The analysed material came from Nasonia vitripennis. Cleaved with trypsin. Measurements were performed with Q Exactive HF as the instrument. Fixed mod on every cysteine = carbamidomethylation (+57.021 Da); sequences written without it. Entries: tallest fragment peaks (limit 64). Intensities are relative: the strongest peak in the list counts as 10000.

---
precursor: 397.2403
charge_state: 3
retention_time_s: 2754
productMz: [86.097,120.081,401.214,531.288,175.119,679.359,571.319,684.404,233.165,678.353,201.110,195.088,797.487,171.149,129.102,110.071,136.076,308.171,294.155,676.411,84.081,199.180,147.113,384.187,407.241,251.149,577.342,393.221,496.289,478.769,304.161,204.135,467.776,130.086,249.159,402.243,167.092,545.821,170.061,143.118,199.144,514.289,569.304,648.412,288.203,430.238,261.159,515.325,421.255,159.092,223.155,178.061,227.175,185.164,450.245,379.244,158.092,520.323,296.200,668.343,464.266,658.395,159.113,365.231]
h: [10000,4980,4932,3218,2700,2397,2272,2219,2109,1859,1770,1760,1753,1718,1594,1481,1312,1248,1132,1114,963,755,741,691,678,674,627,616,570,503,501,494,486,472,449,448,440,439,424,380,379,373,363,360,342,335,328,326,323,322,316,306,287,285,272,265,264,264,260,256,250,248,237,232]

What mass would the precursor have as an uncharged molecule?
Applying (m/z − 1.00728) × 3 yields 1188.699 Da.

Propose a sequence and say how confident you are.
VVGHLLGIPER [firm, 99%]

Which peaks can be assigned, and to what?
175.119 y1; 304.161 y2; 401.214 y3; 201.110 y3++; 571.319 y5; 684.404 y6; 797.487 y7; 467.776 y8++; 496.289 y9++; 545.821 y10++; 199.144 b2; 393.221 b4; 676.411 b7; 158.092 y1-NH3; 384.187 y3-NH3; 171.149 a2; 365.231 a4; 167.092 int(GH-CO); 195.088 int(GH); 199.180 int(LL-CO); 223.155 int(HL-CO); 227.175 int(LL); 251.149 int(HL); 294.155 int(VGH); 308.171 int(GHL); 407.241 int(VGHL); 421.255 int(GHLL); 86.097 imm L/I; 110.071 imm H

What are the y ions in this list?
y1, y2, y3, y5, y6, y7, y8, y9 and y10.

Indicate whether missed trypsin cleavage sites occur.
None.

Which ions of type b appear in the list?
b2, b4 and b7.

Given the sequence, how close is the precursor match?
We calculate m/z 397.2399, so the error is +1.0 ppm.